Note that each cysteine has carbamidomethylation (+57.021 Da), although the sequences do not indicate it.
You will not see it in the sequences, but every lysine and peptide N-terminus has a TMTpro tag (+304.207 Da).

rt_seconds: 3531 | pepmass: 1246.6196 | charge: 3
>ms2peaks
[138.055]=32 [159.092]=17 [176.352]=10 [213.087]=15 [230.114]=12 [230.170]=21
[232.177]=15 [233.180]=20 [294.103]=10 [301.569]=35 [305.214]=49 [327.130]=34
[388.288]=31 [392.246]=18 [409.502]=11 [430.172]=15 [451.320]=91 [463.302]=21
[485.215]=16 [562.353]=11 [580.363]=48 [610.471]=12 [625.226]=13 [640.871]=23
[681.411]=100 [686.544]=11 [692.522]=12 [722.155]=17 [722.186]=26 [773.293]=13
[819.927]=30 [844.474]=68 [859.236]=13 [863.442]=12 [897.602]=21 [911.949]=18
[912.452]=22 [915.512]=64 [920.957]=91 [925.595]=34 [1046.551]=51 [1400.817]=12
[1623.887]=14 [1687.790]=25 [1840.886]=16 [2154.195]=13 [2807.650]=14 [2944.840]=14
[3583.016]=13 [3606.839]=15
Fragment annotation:
- Imm-W, 159.092
- int(DP), 213.087
- cleaved tag, 305.214
- int(PDN), 327.130
- b(1), 392.246
- int(NWE), 430.172
- y(1), 451.320
- b(3)²⁺, 463.302
- y(2)-H2O, 562.353
- y(2), 580.363
- b(6)²⁺, 640.871
- y(3), 681.411
- int(PDNWEM), 773.293
- b(9)²⁺, 819.927
- y(4), 844.474
- b(10)²⁺, 863.442
- a(3), 897.602
- b(11)-H2O²⁺, 911.949
- b(11)-NH3²⁺, 912.452
- y(5), 915.512
- b(11)²⁺, 920.957
- b(3), 925.595
- y(6), 1046.551
- y(11), 1687.790
Proposed sequence: STKPEENEDSDPLPDNWEMAYTEK
P(correct): 99%
PTMs: only the fixed ones
Formula: C144[13C]21H252N32[15N]6O57S
Theoretical neutral mass: 3736.8236 Da
Error: +3.6 ppm
Backbone bonds with an ion: 13 of 23
Protein's organism: Rattus norvegicus
Neutral mass: 3736.837 Da
Order not fixed by the main ion series: T2-K3, P4-E6, N7-D9, P12-L13, P14-E18

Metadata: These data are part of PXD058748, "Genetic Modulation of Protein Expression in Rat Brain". Sample source (organism): Rattus norvegicus. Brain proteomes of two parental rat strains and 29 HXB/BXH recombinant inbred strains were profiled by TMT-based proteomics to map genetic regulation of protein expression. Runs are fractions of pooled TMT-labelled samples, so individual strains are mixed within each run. The sample: material: whole brain. Digestion was done with trypsin. Acquisition details: instrument Orbitrap Fusion, fragmentation HCD.